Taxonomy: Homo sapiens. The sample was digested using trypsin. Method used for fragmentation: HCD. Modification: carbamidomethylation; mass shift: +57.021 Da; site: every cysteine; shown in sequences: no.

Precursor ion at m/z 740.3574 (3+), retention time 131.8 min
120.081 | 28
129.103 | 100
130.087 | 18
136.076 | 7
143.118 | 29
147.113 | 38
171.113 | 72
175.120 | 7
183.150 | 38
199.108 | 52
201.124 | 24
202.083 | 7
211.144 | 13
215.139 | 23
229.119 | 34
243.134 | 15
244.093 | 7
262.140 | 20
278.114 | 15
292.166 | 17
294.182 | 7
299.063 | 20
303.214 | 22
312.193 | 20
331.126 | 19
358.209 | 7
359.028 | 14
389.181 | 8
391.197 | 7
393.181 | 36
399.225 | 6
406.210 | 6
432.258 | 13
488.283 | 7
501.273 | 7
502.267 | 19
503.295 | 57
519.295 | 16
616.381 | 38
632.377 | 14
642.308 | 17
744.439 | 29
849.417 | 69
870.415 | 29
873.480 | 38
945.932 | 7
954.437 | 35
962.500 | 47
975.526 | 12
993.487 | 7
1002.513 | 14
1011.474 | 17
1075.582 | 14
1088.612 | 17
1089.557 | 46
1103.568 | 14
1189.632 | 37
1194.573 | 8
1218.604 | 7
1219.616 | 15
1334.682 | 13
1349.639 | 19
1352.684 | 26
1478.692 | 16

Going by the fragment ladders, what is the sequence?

Precursor (3+) at m/z 740.3574: neutral mass 2218.050 Da.

y ladder from the C-terminus, baseline water + proton = 19.018:
y1 147.113: +128.095 = K
y2 303.214: +156.101 = R
y3 432.258: +129.044 = E
y4 503.295: +71.037 = A
y5 616.381: +113.086 = L/I
y6 744.439: +128.058 = Q
y7 873.480: +129.041 = E
y8 1002.513: +129.033 = E
y9 1089.557: +87.044 = S
y10 1218.604: +129.047 = E
y11 1349.639: +131.035 = M
y12 1478.692: +129.053 = E
Beyond the last y ion, up to the whole peptide (MH+): 740.37 = residues not identified by this step

b series | from N-terminus | start H+ (1.007):
b2 199.108: +198.101 = a gap, perhaps P + T
b3 312.193: +113.085 = L/I
b4 399.225: +87.032 = S
b6 642.308: +243.083 = a gap, perhaps D + Q, or E + N, or G + W
b8 870.415: +228.107 = a gap, perhaps D + L/I, or E + V, or M + P

From b 642.308, y 1478.692 and the neutral mass: 99.06 = V

The steps fix [gap 198.101]LS[gap 243.083]VEMESEEQLAERK, where a mass stands for residues that they leave open. Each L may be isoleucine.

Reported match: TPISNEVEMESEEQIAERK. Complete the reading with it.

- TP: calculated 198.100, observed 198.101
- NE: calculated 243.086, observed 243.083
Whole peptide: calculated 2218.042 Da, measured 2218.050.

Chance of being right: 0.99
Matched peaks: 129.103 = y1-H2O, 130.087 = y1-NH3, 147.113 = y1, 171.113 = a2, 183.150 = int(PI-CO), 199.108 = b2, 201.124 = int(IS), 202.083 = int(SN), 211.144 = int(PI), 229.119 = int(EV), 244.093 = int(NE), 294.182 = b3-H2O, 303.214 = y2, 312.193 = b3, 331.126 = int(SNE), 399.225 = b4, 432.258 = y3, 503.295 = y4, 616.381 = y5, 642.308 = b6, 744.439 = y6, 870.415 = b8, 873.480 = y7, 945.932 = y16-NH3++, 954.437 = y16++, 1002.513 = y8, 1089.557 = y9, 1218.604 = y10, 1349.639 = y11, 1478.692 = y12
Probably mixed in: KYNILGTNAIMDK (2+), giving 262.140 = y2, 292.166 = b2, 393.181 = y3, 406.210 = b3, 519.295 = b4, 632.377 = b5, 849.417 = y8, 962.500 = y9, 975.526 = b9, 1075.582 = y10, 1088.612 = b10, 1189.632 = y11, 1334.682 = b12, 1352.684 = y12